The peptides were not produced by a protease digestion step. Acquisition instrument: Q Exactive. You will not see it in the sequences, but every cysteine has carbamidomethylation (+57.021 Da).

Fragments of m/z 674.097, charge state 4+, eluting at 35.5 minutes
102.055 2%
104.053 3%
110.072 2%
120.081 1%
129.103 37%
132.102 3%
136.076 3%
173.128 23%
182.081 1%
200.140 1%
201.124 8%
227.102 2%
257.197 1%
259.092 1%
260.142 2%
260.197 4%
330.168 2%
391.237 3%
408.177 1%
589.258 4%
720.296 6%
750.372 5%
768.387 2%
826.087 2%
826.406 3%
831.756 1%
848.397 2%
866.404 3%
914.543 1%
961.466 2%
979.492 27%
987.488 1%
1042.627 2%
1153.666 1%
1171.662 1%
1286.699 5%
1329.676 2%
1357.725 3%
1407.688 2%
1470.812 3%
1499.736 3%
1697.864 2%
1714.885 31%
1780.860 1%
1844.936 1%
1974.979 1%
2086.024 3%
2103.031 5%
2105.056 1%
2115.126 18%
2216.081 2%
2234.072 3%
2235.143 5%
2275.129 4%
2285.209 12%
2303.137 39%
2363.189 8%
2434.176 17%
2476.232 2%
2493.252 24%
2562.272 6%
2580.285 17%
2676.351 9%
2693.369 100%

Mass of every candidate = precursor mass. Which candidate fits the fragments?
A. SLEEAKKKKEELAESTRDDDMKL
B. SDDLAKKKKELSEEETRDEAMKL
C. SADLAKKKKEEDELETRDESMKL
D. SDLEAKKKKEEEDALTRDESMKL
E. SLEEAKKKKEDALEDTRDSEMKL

Best fit: E
Matched fragment ions of the b and y series: 15 for A, 8 for B, 10 for C, 13 for D and 19 for E.

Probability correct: 99%
Interpreted peaks:
102.055: immonium E
104.053: immonium M
132.102: y1
173.128: a2
200.140: internal AK
201.124: b2
257.197: internal KK
259.092: internal EE
260.142: internal MK
260.197: y2
330.168: b3
391.237: y3
768.387: b20^3
831.756: y21^3
979.492: y8
1042.627: b9
1153.666: b10-H2O
1171.662: b10
1286.699: b11
1357.725: b12
1407.688: y12
1470.812: b13
1697.864: b15-NH3
1714.885: b15
2275.129: a20
2303.137: b20
2434.176: b21
2476.232: y21-NH3
2493.252: y21
2562.272: b22
2693.369: precursor